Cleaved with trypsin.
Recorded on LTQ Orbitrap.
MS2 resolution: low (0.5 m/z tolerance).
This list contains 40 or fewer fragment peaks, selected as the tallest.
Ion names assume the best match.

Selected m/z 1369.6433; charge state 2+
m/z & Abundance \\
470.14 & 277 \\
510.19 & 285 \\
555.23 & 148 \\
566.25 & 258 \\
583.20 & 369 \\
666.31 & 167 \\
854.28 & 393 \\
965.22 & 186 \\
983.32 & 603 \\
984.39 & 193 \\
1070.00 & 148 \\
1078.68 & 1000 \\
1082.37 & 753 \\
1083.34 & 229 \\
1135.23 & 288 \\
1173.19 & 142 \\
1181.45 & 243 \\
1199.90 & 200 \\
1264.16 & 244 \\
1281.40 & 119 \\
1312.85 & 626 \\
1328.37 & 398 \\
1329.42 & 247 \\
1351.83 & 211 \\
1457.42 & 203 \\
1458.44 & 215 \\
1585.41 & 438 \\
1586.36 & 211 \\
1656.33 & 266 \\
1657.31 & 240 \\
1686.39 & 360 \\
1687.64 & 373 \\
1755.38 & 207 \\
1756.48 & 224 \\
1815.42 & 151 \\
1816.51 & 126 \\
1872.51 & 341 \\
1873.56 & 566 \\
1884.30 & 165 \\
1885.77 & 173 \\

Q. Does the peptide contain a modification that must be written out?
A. Nope.

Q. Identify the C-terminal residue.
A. Lysine [K].

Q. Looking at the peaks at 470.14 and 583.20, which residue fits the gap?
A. Measured gap 113.06 versus residue mass 113.08: a match to leucine or isoleucine (L/I).

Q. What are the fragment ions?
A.
510.19,y4
666.31,y6 +GV
854.28,y8 +ST
983.32,y9 +E
1082.37,y10 +V
1181.45,y11 +V
1328.37,y12 +F
1457.42,y13 +E
1585.41,y15 +GA
1686.39,y16 +T
1815.42,y17 +E
1872.51,y18 +G
1078.68,y20 2+ +PW
1199.90,y22 2+ +EI
1264.16,y23 2+ +E
1312.85,y24 2+ +P
470.14,b4
583.20,b5 +I
1281.40,b12
965.22,y9-H2O
566.25,b5-NH3
555.23,a5
1135.23,b10-H2O or y21 2+
984.39,y9 isotope
1083.34,y10 isotope
1329.42,y12 isotope
1458.44,y13 isotope
1586.36,y15 isotope
1816.51,y17 isotope

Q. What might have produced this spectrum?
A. NPEEIPWGETGAEFVVESTGVFTDK 99%

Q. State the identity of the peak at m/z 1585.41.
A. The peak at m/z 1585.41 is y15: the last 15 residues (GAEFVVESTGVFTDK), charge 1+.

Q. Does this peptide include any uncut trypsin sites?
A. No, none.

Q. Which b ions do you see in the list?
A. b4, b5 and b12.